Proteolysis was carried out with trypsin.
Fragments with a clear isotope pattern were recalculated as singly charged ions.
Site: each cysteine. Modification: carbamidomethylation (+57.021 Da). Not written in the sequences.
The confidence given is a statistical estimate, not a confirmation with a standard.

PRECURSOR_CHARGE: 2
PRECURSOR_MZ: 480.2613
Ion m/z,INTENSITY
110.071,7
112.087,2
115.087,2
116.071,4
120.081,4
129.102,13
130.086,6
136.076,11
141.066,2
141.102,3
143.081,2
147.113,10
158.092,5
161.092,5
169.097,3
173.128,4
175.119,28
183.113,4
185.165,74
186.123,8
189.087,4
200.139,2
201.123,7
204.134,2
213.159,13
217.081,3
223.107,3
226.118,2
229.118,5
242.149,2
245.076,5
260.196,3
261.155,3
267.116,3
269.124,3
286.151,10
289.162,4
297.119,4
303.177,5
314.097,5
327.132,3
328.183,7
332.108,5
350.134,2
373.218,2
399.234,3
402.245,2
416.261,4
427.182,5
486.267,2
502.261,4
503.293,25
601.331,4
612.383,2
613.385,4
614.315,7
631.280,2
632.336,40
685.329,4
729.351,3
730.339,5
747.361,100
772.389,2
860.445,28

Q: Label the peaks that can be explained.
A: 175.119 [y1 +R]; 303.177 [y2 +Q]; 416.261 [y3 +L]; 503.293 [y4 +S]; 632.336 [y5 +E]; 747.361 [y6 +D]; 860.445 [y7 +L]; 213.159 [b2 +VL]; 328.183 [b3 +D]; 158.092 [y1-NH3]; 286.151 [y2-NH3]; 399.234 [y3-NH3]; 486.267 [y4-NH3]; 729.351 [y6-H2O]; 730.339 [y6-NH3]; 185.165 [a2]; 173.128 [int(SL-CO)]; 183.113 [int(SL-H2O)]; 189.087 [int(ES-CO)]; 201.123 [int(SL)]; 217.081 [int(ES)]; 229.118 [int(LD)]; 242.149 [int(LQ)]; 245.076 [int(DE)]; 314.097 [int(DES-H2O)]; 332.108 [int(DES)]; 112.087 [imm. R-NH3]

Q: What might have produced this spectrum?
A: VLDESLQR
Estimated confidence: 0.99

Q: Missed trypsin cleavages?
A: No, none.

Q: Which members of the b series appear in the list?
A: b2 and b3.